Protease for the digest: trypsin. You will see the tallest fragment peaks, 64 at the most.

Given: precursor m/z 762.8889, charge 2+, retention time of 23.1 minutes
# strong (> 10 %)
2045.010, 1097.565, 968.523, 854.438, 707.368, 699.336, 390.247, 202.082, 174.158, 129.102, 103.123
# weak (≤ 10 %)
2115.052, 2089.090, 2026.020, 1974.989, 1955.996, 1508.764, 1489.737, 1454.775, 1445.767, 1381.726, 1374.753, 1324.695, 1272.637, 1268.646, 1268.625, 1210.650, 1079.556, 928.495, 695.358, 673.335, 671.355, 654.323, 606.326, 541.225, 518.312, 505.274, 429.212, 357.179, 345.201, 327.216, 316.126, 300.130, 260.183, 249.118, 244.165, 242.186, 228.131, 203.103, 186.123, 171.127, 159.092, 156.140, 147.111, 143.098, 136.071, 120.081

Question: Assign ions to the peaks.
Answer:
390.247	y3 +SKR
505.274	y4 +N[Deamidated]
606.326	y5 +T
707.368	y6 +T
854.438	y7 +F
202.082	b2 +NS
316.126	b3 +N
429.212	b4 +I
541.225	b5-NH3
120.081	imm F

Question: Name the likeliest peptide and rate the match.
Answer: NSNIELFTTN[Deamidated]SKR (0.99)

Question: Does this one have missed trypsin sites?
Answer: 1, after K12.